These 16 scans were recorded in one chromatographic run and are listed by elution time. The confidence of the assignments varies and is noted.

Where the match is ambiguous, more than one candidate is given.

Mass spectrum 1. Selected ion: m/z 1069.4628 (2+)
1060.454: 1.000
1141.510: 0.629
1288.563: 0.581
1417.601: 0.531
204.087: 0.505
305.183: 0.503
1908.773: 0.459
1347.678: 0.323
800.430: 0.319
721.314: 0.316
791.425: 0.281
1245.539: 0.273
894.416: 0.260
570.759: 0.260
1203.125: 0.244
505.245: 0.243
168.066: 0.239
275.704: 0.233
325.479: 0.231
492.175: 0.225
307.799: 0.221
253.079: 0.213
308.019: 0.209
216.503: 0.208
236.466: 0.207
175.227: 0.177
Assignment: TKSC[+58.0055]SGVEFSTSGSSNTDTGK
How sure: good
Precursor neutral mass: 2136.911 Da
Labelled peaks: y(3) at 305.183; b(7) at 721.314; parent-H2O²⁺ at 1060.454; y(12) at 1141.510; y(13) at 1288.563; y(14) at 1417.601; y(19) at 1908.773

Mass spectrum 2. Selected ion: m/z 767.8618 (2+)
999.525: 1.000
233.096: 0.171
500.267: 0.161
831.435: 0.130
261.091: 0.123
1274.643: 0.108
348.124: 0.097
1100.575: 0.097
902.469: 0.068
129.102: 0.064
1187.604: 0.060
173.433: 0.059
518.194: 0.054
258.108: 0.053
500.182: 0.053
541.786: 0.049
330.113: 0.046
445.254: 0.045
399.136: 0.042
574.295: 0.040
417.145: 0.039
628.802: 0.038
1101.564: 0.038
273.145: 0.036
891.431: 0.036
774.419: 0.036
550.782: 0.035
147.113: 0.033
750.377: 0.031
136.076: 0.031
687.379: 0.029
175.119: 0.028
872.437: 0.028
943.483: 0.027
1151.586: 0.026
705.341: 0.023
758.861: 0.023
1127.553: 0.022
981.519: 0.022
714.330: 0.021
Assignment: C[+58.0055]VSSTPAGSIEAQAR
How sure: good
Precursor neutral mass: 1533.709 Da
Labelled peaks: y(1) at 175.119; a(2) at 233.096; b(2) at 261.091; b(3)-H2O at 330.113; b(3) at 348.124; b(4)-H2O at 417.145; y(4) at 445.254; y(10)²⁺ at 500.267; b(5)-H2O at 518.194; y(11)-H2O²⁺ at 541.786; y(5) at 574.295; y(6) at 687.379; parent-H2O²⁺ at 758.861; y(7) at 774.419; y(8) at 831.435; y(9) at 902.469; y(10)-H2O at 981.519; y(10) at 999.525; y(11) at 1100.575; y(11) 13C at 1101.564; y(12) at 1187.604; y(13) at 1274.643

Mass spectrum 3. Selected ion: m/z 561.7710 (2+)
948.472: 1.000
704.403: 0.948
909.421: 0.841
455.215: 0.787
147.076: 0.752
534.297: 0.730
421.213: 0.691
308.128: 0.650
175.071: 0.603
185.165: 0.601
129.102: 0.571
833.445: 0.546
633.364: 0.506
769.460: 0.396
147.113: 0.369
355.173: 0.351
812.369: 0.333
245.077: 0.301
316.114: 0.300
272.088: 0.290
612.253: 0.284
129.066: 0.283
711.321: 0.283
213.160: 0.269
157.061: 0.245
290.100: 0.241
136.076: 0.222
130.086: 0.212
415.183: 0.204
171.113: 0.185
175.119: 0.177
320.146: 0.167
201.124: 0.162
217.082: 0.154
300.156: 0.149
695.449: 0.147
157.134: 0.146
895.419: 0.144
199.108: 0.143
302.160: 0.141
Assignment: SSDEAVILC[+58.0055]K
How sure: good
Precursor neutral mass: 1121.527 Da
Labelled peaks: y(1)-H2O at 129.102; y(1)-NH3 at 130.086; a(2) at 147.076; y(1) at 147.113; b(2)-H2O at 157.061; internal-AV at 171.113; b(2) at 175.071; internal-VI-CO at 185.165; internal-VI at 213.160; internal-DE-CO at 217.082; internal-DE at 245.077; b(3)-H2O at 272.088; b(3) at 290.100; internal-EAV at 300.156; y(2) at 308.128; internal-DEA at 316.114; internal-DEAV at 415.183; y(3) at 421.213; y(4) at 534.297; y(5) at 633.364; y(6) at 704.403; y(7) at 833.445; y(8) at 948.472

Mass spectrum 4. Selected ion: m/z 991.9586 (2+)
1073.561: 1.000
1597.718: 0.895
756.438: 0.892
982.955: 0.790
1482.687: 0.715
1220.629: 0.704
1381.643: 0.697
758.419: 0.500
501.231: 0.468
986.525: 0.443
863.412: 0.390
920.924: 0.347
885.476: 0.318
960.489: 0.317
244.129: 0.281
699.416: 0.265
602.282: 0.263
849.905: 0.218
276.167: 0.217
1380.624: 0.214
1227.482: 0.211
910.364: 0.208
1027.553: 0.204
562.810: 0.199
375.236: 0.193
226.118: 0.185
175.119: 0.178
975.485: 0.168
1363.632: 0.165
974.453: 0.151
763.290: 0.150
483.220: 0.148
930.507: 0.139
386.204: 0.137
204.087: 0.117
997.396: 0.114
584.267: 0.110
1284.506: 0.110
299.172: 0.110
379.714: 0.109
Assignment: AADKDTC[+58.0055]FSTEGPNLVTR
How sure: good
Precursor neutral mass: 1981.903 Da
Labelled peaks: y(1) at 175.119; internal-DK at 244.129; y(2) at 276.167; y(3) at 375.236; b(4) at 386.204; b(5)-H2O at 483.220; b(5) at 501.231; b(6)-H2O at 584.267; b(6) at 602.282; y(6) at 699.416; y(7) at 756.438; b(7) at 763.290; y(15)²⁺ at 863.412; y(8) at 885.476; b(8) at 910.364; y(16)²⁺ at 920.924; parent-H2O²⁺ at 982.955; y(9) at 986.525; b(9) at 997.396; y(10) at 1073.561; y(11) at 1220.629; b(11) at 1227.482; b(12) at 1284.506; y(12)-H2O at 1363.632; y(12) at 1381.643; y(13) at 1482.687; y(14) at 1597.718

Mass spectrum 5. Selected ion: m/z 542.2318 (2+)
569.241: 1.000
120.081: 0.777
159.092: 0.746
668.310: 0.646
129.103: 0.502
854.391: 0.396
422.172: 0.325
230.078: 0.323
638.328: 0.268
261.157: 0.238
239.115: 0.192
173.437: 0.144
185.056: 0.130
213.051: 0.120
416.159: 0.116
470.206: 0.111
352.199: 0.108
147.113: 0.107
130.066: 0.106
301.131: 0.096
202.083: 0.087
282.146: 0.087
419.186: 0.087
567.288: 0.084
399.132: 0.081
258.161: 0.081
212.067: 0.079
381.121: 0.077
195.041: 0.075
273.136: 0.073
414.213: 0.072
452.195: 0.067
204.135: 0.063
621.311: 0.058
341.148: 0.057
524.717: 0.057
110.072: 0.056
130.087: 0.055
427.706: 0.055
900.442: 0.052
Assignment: DNWVFC[+58.0055]GGK
How sure: good
Precursor neutral mass: 1082.449 Da
Labelled peaks: immonium F at 120.081; y(1)-H2O at 129.103; y(1)-NH3 at 130.087; y(1) at 147.113; immonium W at 159.092; a(2) at 202.083; y(2) at 204.135; b(2)-H2O at 212.067; b(2)-NH3 at 213.051; b(2) at 230.078; y(3) at 261.157; internal-NW-CO at 273.136; internal-NW at 301.131; b(3)-NH3 at 399.132; b(3) at 416.159; y(7)-NH3²⁺ at 419.186; y(4) at 422.172; y(5) at 569.241; y(6) at 668.310; y(7) at 854.391

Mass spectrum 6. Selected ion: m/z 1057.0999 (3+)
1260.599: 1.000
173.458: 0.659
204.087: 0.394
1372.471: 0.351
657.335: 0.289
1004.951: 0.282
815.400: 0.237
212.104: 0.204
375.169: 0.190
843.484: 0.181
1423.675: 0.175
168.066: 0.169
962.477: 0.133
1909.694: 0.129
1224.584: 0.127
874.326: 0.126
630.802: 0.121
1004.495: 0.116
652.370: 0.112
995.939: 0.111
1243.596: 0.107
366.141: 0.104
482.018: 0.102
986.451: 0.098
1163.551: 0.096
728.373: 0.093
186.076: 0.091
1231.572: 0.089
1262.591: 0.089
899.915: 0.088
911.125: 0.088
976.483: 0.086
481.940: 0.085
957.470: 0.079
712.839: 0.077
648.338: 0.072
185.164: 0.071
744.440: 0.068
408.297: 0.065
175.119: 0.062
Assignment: DGPMC[+58.0055]MHDNQGGAPNYYPNSFSAPEQQR
How sure: good
Precursor neutral mass: 3168.278 Da
Labelled peaks: y(1) at 175.119; internal-PN at 212.104; internal-PNY at 375.169; y(11)²⁺ at 630.802; y(5) at 657.335; y(6) at 728.373; y(7) at 815.400; y(8) at 962.477; y(10) at 1163.551; y(11)-NH3 at 1243.596; y(11) at 1260.599; b(13) at 1372.471; y(12) at 1423.675; b(17) at 1909.694

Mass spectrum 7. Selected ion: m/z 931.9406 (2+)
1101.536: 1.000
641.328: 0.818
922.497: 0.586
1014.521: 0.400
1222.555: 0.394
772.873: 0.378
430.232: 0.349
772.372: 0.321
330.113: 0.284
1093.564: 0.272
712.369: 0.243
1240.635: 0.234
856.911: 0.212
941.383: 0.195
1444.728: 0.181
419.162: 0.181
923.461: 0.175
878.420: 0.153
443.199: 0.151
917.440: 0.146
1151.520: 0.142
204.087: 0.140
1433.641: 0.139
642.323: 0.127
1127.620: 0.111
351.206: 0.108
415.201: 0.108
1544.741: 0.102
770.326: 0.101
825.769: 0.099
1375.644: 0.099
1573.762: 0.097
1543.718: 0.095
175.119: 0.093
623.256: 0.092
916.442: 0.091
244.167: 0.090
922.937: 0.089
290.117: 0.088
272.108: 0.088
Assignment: C[+58.0055]KEGFFGNPLAPNPADK
How sure: good
Precursor neutral mass: 1861.867 Da
Labelled peaks: b(2)-H2O at 272.108; b(2) at 290.117; b(3) at 419.162; y(4) at 430.232; b(5) at 623.256; y(6) at 641.328; y(6) 13C at 642.323; y(7) at 712.369; b(6) at 770.326; y(9) at 922.497; parent-H2O²⁺ at 922.937; b(8) at 941.383; y(11) at 1093.564; b(10) at 1151.520; b(11) at 1222.555; y(12) at 1240.635; b(13) at 1433.641; y(14) at 1444.728; y(15) at 1573.762

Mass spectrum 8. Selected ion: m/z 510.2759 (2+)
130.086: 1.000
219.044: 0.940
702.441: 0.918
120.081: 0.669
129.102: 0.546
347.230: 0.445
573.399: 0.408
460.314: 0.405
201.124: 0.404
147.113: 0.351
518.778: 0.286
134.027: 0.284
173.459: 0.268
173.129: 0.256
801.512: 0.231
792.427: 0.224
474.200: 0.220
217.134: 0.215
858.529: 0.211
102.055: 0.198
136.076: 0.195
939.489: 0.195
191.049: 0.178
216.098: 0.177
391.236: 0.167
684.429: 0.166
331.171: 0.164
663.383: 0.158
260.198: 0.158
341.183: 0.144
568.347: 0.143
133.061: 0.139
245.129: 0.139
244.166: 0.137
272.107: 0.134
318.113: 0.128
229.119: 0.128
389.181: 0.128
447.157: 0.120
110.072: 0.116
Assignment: C[+58.0055]GVEIISLK
How sure: good
Precursor neutral mass: 1018.537 Da
Labelled peaks: immonium E at 102.055; y(1)-H2O at 129.102; y(1)-NH3 at 130.086; a(1) at 134.027; y(1) at 147.113; internal-IS-CO at 173.129; a(2) at 191.049; internal-IS at 201.124; b(2) at 219.044; internal-VE at 229.119; y(2) at 260.198; b(3) at 318.113; y(3) at 347.230; b(4) at 447.157; y(4) at 460.314; y(5) at 573.399; y(6)-H2O at 684.429; y(6) at 702.441; y(7) at 801.512; y(8) at 858.529

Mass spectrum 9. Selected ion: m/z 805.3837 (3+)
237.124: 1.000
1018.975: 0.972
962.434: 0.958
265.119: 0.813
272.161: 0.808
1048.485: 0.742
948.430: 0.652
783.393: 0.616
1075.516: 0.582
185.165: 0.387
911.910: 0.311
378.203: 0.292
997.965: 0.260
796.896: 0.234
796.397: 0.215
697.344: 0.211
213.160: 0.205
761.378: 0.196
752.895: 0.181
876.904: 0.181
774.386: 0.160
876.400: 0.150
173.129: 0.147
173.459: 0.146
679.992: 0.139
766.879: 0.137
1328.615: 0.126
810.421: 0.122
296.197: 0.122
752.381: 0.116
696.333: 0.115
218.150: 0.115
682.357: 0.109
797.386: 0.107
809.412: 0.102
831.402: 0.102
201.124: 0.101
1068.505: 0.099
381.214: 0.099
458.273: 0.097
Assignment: TYILTC[+58.0055]EHDVLRDDGIMYAK
How sure: good
Precursor neutral mass: 2413.129 Da
Labelled peaks: internal-VL-CO at 185.165; y(2)-NH3 at 201.124; internal-VL at 213.160; y(2) at 218.150; a(2) at 237.124; b(2) at 265.119; b(3) at 378.203; y(3) at 381.214; y(6) at 682.357; y(13)²⁺ at 766.879; y(7) at 797.386; y(14)²⁺ at 831.402; y(15)²⁺ at 911.910; y(16)²⁺ at 962.434; y(17)²⁺ at 1018.975; y(18)²⁺ at 1075.516; b(11)-H2O at 1328.615

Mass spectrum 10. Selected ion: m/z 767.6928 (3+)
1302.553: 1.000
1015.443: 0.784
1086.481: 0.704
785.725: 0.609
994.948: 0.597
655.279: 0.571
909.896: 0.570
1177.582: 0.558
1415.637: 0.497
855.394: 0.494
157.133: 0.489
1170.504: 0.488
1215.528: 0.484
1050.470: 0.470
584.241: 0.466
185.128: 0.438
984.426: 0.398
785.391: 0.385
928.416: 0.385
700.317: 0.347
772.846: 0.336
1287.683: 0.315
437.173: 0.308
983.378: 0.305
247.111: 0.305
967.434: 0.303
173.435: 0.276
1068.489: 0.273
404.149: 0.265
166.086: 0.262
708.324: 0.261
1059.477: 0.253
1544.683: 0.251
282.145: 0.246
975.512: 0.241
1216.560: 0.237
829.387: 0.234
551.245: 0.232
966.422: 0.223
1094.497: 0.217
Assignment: LAQGIC[+58.0055]LELSEASSC[+58.0055]EEFKK
How sure: good
Precursor neutral mass: 2300.057 Da
Labelled peaks: a(2) at 157.133; b(2) at 185.128; internal-C[+58.0055]LE at 404.149; y(12)²⁺ at 708.324; y(13)²⁺ at 772.846; y(14)²⁺ at 829.387; y(15)²⁺ at 909.896; y(7) at 928.416; y(17)²⁺ at 994.948; y(8) at 1015.443; y(18)-NH3²⁺ at 1050.470; y(9) at 1086.481; y(19)²⁺ at 1094.497; y(10) at 1215.528; y(11) at 1302.553; y(12) at 1415.637; y(13) at 1544.683

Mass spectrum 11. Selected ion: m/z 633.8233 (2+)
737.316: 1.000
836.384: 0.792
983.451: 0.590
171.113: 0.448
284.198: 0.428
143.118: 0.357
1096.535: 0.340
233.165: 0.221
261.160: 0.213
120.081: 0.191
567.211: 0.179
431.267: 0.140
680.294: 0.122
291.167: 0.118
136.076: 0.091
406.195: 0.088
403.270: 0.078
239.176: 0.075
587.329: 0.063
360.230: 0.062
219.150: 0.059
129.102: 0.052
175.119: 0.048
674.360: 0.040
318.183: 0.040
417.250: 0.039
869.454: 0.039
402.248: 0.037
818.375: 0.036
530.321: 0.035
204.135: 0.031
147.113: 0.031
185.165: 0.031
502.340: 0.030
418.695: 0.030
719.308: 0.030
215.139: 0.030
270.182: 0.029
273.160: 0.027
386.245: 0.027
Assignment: AVLFVGLC[+58.0055]DSGK
How sure: good
Precursor neutral mass: 1265.632 Da
Labelled peaks: immonium F at 120.081; y(1)-H2O at 129.102; a(2) at 143.118; y(1) at 147.113; b(2) at 171.113; y(2) at 204.135; internal-LF-CO at 233.165; internal-LF at 261.160; internal-VGL at 270.182; y(3)-H2O at 273.160; b(3) at 284.198; y(3) at 291.167; internal-VLF at 360.230; a(4) at 403.270; y(4) at 406.195; internal-LFVG at 417.250; y(8)²⁺ at 418.695; b(4) at 431.267; y(5) at 567.211; y(6) at 680.294; y(7)-H2O at 719.308; y(7) at 737.316; y(8)-H2O at 818.375; y(8) at 836.384; y(9) at 983.451; y(10) at 1096.535

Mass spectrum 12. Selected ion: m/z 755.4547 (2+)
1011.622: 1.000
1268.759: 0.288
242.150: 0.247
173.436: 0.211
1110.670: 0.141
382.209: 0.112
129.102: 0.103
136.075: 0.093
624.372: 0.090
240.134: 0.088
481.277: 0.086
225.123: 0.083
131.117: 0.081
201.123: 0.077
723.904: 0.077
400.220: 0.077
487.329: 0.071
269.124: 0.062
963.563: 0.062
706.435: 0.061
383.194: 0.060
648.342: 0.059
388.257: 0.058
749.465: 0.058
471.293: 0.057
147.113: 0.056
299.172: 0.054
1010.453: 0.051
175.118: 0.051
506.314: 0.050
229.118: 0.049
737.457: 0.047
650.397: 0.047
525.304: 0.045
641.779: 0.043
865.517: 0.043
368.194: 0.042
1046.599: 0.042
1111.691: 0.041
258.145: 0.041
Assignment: LQGTVPSLNLVLQK
How sure: firm
Chemical formula: C68H120N18O20; Intensity explained: 63%; Precursor neutral mass: 1508.895 Da
Labelled peaks: y(1)-H2O at 129.102; y(1) at 147.113; internal-TV at 201.123; b(2)-NH3 at 225.123; b(2) at 242.150; y(2)-NH3 at 258.145; b(3) at 299.172; b(4)-H2O at 382.209; b(4)-NH3 at 383.194; y(3) at 388.257; b(4) at 400.220; b(5)-H2O at 481.277; y(4) at 487.329; y(9)²⁺ at 506.314; internal-PSLNL at 525.304; internal-PSLNLV at 624.372; y(9) at 1011.622; y(12) at 1268.759

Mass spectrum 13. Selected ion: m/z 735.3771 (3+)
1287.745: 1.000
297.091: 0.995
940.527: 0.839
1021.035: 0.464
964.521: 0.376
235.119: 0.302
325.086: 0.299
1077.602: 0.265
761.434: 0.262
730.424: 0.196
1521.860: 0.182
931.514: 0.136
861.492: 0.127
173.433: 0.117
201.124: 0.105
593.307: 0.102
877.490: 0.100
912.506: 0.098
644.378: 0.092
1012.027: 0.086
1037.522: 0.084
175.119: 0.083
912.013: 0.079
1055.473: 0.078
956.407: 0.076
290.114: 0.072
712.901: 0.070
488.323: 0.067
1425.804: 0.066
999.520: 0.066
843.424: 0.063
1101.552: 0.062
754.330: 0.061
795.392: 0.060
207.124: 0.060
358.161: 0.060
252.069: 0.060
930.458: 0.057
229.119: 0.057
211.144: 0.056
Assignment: YC[+58.0055]GTSLPHPIISFGNALTVR
How sure: good
Precursor neutral mass: 2203.109 Da
Labelled peaks: y(1) at 175.119; internal-SL at 201.124; internal-PH-CO at 207.124; internal-LP at 211.144; internal-PH at 235.119; a(2) at 297.091; b(2) at 325.086; y(4) at 488.323; y(12)²⁺ at 644.378; y(13)²⁺ at 712.901; y(7) at 730.424; y(14)²⁺ at 761.434; y(16)²⁺ at 861.492; y(8) at 877.490; y(17)²⁺ at 912.013; y(17)²⁺ 13C at 912.506; y(18)-H2O²⁺ at 931.514; y(18)²⁺ at 940.527; y(9) at 964.521; y(19)-H2O²⁺ at 1012.027; y(19)²⁺ at 1021.035; y(10) at 1077.602; y(12) at 1287.745; y(14) at 1521.860

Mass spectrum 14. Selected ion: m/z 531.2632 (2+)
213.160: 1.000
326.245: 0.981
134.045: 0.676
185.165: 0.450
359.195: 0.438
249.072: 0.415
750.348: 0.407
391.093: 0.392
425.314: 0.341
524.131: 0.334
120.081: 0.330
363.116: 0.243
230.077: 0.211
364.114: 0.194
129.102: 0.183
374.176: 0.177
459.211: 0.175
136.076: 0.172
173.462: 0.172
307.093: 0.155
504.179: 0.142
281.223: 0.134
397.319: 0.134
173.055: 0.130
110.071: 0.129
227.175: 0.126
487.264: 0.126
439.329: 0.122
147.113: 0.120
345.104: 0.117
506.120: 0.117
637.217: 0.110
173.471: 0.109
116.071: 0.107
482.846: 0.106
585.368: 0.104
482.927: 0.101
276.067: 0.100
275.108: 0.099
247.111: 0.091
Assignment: VLLVLC[+58.0055]GGDD
How sure: good
Precursor neutral mass: 1060.512 Da
Labelled peaks: y(1) at 134.045; internal-GD at 173.055; a(2) at 185.165; b(2) at 213.160; internal-LL at 227.175; internal-GGD at 230.077; internal-LC[+58.0055]-CO at 247.111; y(2) at 249.072; internal-LC[+58.0055] at 275.108; internal-C[+58.0055]GG at 276.067; b(3) at 326.245; y(4)-H2O at 345.104; y(4) at 363.116; internal-VLC[+58.0055] at 374.176; internal-C[+58.0055]GGD at 391.093; a(4) at 397.319; b(4) at 425.314; internal-LLVL at 439.329; internal-LVLC[+58.0055] at 487.264; y(5)-H2O at 506.120; y(5) at 524.131; y(6) at 637.217

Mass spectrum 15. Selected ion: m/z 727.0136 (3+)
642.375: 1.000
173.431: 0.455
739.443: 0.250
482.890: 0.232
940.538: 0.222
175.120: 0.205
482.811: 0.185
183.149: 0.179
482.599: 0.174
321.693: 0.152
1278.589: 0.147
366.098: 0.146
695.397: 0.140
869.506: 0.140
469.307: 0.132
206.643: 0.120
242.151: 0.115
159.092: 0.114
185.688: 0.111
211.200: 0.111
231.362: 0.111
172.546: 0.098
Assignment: TASSWEEDWFANIPLAWR
How sure: tentative
Precursor neutral mass: 2178.019 Da
Labelled peaks: immonium W at 159.092; y(1) at 175.120; y(5)²⁺ at 321.693; y(5) at 642.375; y(7) at 869.506; y(8) at 940.538

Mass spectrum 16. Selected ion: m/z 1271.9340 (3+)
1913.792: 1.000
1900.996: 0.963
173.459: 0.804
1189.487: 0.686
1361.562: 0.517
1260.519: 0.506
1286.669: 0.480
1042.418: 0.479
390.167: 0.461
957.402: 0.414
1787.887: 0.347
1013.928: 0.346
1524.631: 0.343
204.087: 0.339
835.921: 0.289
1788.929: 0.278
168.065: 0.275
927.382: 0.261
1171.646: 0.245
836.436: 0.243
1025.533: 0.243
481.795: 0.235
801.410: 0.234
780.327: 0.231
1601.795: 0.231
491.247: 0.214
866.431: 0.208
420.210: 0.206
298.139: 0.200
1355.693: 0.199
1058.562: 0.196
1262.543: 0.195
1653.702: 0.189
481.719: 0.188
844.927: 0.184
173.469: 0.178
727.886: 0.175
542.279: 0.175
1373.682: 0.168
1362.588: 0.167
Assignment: ADIELFVNRLDSVESVLPYEYTAFDFC[+58.0055]QASEGK
How sure: good
Precursor neutral mass: 3812.780 Da
Labelled peaks: internal-PYE at 390.167; y(4) at 420.210; y(5) at 491.247; b(5) at 542.279; b(13)-H2O²⁺ at 727.886; y(7) at 780.327; b(14)²⁺ at 801.410; b(15)-H2O²⁺ at 835.921; b(15)-H2O²⁺ 13C at 836.436; b(15)²⁺ at 844.927; y(8) at 927.382; y(16)²⁺ at 957.402; y(17)²⁺ at 1013.928; y(9) at 1042.418; b(9) at 1058.562; b(10) at 1171.646; y(10) at 1189.487; y(11) at 1260.519; b(11) at 1286.669; b(12)-H2O at 1355.693; y(12) at 1361.562; y(12) 13C at 1362.588; b(12) at 1373.682; y(13) at 1524.631; b(14) at 1601.795; y(14) at 1653.702; b(16) at 1787.887; b(17) at 1900.996; y(16) at 1913.792

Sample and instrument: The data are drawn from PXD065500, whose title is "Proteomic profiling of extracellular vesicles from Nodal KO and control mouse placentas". The sample material stems from Mus musculus. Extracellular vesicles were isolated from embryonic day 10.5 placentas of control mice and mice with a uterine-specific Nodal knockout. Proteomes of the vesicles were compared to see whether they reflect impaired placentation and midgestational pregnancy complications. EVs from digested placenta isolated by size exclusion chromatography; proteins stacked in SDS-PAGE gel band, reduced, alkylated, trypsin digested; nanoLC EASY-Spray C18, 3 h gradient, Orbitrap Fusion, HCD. Recorded for this sample: material: placental extracellular vesicles; time: embryonic day 10.5; extract: size exclusion chromatography EVs, gel band. Proteolytic enzyme: trypsin. The data come from Orbitrap Fusion.